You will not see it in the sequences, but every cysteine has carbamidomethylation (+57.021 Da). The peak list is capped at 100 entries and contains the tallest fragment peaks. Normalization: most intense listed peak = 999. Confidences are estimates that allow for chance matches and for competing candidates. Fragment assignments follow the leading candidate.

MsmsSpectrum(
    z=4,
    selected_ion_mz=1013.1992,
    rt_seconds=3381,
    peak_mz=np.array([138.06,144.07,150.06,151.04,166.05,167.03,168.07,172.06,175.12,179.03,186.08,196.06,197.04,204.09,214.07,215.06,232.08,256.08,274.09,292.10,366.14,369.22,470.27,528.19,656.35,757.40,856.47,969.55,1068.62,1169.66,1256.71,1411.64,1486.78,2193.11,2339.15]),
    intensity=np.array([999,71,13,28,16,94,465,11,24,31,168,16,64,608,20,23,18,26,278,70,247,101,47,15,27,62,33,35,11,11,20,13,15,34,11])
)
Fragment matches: 138.06 = HexNAc fragment oxonium, 144.07 = HexNAc fragment oxonium, 168.07 = HexNAc-2H2O oxonium, 175.12 = y1, 186.08 = HexNAc-H2O oxonium, 204.09 = HexNAc oxonium, 274.09 = NeuAc-H2O oxonium, 292.10 = NeuAc oxonium, 366.14 = HexHexNAc oxonium, 369.22 = y3, 470.27 = y4, 528.19 = Hex2HexNAc oxonium, 656.35 = y5, 757.40 = y6, 856.47 = y7, 969.55 = y8, 1068.62 = y9, 1169.66 = y10, 1256.71 = y11, 1486.78 = y13, 2193.11 = Y1, 2339.15 = Y1+Fuc
Call: FIN(HexNAc4Hex5Fuc1NeuAc1)ETESTVIVTWTPPR
ID confidence: strong
Calculated monoisotopic mass: 4048.7557 Da; Explained intensity: 90%; Bonds covered: 11 of 16; Observed mass: 4048.768 Da

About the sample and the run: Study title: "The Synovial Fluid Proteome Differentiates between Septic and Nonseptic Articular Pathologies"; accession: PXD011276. Sample: Equus caballus. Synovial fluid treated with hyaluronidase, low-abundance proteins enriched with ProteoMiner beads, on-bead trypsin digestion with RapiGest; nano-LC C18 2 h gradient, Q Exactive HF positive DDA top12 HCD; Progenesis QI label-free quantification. Peptides were generated by digestion with trypsin.